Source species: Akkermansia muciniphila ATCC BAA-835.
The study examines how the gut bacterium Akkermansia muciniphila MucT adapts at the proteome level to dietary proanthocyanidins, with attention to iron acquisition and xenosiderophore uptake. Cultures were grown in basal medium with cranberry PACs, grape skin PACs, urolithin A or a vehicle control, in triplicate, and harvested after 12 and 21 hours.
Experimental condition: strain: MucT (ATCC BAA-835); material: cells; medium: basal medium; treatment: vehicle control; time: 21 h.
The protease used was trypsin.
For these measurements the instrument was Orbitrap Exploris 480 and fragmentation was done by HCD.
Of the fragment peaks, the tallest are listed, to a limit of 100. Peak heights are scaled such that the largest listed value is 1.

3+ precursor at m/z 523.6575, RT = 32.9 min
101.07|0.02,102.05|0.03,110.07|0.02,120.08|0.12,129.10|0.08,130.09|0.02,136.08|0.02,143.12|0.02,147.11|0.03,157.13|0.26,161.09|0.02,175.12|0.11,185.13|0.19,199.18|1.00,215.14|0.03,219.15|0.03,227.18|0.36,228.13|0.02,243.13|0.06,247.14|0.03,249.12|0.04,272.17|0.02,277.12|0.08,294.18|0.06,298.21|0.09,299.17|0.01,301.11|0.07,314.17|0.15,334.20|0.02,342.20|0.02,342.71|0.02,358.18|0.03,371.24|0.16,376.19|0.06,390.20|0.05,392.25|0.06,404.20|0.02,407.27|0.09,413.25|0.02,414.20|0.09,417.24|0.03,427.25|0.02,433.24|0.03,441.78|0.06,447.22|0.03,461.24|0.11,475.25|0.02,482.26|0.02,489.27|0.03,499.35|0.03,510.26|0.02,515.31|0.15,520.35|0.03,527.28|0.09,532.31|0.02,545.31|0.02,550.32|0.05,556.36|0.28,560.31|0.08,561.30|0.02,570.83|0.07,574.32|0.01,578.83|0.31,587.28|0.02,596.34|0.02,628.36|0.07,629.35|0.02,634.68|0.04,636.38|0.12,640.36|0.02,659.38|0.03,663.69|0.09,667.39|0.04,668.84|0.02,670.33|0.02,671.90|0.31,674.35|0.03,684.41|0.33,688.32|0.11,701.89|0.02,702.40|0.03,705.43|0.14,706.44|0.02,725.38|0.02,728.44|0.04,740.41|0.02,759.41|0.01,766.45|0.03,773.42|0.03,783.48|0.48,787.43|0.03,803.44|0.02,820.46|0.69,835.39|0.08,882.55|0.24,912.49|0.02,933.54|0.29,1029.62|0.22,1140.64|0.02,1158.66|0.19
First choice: IIAIEFVVQGKPVR (confidence 99%)
Mods: none | Molecular formula: C74H125N19O18 | Theoretical neutral mass: 1567.9450 Da | Precursor mass error: +3.6 ppm | Intensity explained: 63% | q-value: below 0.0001 | Protein: Arginine biosynthesis bifunctional protein ArgJ (argJ, B2UKZ7) | Protein's organism: Akkermansia muciniphila | Precursor neutral mass: 1567.951 Da | Order taken from the database: G10-K11, P12-V13
Peak assignments: imm. Q = 101.07, imm. E = 102.05, imm. F = 120.08, int IA-CO = 157.13, y1 = 175.12, int IA = 185.13, a2 = 199.18, int IE-CO = 215.14, int FV-CO = 219.15, b2 = 227.18, int VQ = 228.13, int IE = 243.13, int FV = 247.14, int EF-CO = 249.12, int EF = 277.12, b3 = 298.21, int AIE = 314.17, y6-NH3^2+ = 334.20, y6^2+ = 342.71, int EFV-H2O = 358.18, y3 = 371.24, int EFV = 376.19, int IEF = 390.20, y7^2+ = 392.25, int IAIE = 427.25, y8^2+ = 441.78, int AIEF = 461.24, int EFVV = 475.25, int IEFV = 489.27, y9^2+ = 515.31, y5 = 556.36, y10-H2O^2+ = 570.83, y11^2+ = 636.38, y6-NH3 = 667.39, y12^2+ = 671.90, y6 = 684.41, y13^2+ = 728.44, y7-NH3 = 766.45, y7 = 783.48, y8 = 882.55, y9 = 1029.62, y10 = 1158.66
Probably mixed in: ILDGQILFK [z=2] - y1 = 147.11, y2 = 294.18, y3 = 407.27, y4 = 520.35, b5 = 527.28, b6 = 640.36, y6 = 705.43, y7 = 820.46, y8 = 933.54